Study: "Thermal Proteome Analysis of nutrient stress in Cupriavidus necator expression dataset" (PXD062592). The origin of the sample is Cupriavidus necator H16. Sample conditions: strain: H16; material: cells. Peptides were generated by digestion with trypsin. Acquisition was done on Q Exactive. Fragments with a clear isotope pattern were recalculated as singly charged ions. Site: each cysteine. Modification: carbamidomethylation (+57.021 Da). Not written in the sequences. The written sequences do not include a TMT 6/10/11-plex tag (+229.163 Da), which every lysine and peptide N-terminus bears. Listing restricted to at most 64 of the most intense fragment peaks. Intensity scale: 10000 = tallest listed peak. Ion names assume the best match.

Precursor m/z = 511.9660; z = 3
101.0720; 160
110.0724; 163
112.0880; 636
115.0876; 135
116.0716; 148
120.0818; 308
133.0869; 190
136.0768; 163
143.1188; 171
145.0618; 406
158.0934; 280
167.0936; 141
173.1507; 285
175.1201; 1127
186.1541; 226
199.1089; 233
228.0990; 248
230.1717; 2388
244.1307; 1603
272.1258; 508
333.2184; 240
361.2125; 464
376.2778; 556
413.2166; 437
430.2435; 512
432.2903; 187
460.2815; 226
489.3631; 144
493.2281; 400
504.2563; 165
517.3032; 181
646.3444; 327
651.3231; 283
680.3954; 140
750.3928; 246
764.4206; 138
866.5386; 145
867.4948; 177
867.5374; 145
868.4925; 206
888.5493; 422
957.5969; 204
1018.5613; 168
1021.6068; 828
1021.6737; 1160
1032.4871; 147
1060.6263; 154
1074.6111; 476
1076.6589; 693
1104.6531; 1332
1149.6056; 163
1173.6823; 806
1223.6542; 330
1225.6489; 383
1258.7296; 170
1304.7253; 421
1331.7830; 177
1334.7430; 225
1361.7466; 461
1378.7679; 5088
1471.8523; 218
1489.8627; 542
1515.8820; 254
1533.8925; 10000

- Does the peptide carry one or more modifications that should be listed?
  None.

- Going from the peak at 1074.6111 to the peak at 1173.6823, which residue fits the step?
  The observed gap, 99.0712, agrees with the residue mass of valine (V), 99.0684.

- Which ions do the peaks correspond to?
  175.12 (y1); 430.24 (y4); 888.55 (y6); 1074.61 (y8); 1173.68 (y9); 361.21 (b1); 460.28 (b2); 517.30 (b3); 646.34 (b4); 1104.65 (b6); 1258.73 (b8); 680.40 (b9++); 158.09 (y1-NH3); 413.22 (y4-NH3); 333.22 (a1); 432.29 (a2); 1076.66 (a6); 1533.89 (prec); 112.09 (imm. R-NH3); 230.17 (tag ion)

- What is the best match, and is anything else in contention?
  - MVGETKPGTR (almost certain, 99%)

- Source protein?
  Probable periplasmic serine endoprotease DegP-like (H16_A2560, Q0K8M8), residues 345 to 354.

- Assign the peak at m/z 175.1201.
  What appears at m/z 175.1201 is y1, namely the last residue (R), charge 1+.

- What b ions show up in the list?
  b1, b2, b3, b4, b6, b8 and b9.

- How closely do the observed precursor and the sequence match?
  +0.7 ppm, based on a calculated m/z of 511.9656.